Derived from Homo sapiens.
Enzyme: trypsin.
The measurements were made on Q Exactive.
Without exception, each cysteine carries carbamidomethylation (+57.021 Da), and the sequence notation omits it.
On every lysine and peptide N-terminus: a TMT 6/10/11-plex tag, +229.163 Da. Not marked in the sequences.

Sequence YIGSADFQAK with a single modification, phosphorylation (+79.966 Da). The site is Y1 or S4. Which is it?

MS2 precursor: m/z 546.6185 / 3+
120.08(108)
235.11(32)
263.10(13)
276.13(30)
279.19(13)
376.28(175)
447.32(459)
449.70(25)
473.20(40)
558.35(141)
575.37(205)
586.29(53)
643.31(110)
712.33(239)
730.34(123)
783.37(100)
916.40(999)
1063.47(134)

Y1 fits b1 at 473.20, b2 at 586.29 and b3 at 643.31; the alternative, S4, fails to. The modification resides on Y1; written in full, Y[Phospho]IGSADFQAK.

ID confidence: high
Fragment ions: y1 at 376.28, y2 at 447.32, y3 at 575.37, b1 at 473.20, b2 at 586.29, b3 at 643.31, b4 at 730.34, b6 at 916.40, b7 at 1063.47, y3-NH3 at 558.35, b4-H2O at 712.33, b5-H2O at 783.37, internal DF-CO at 235.11, internal DF at 263.10, internal FQ at 276.13, imm F at 120.08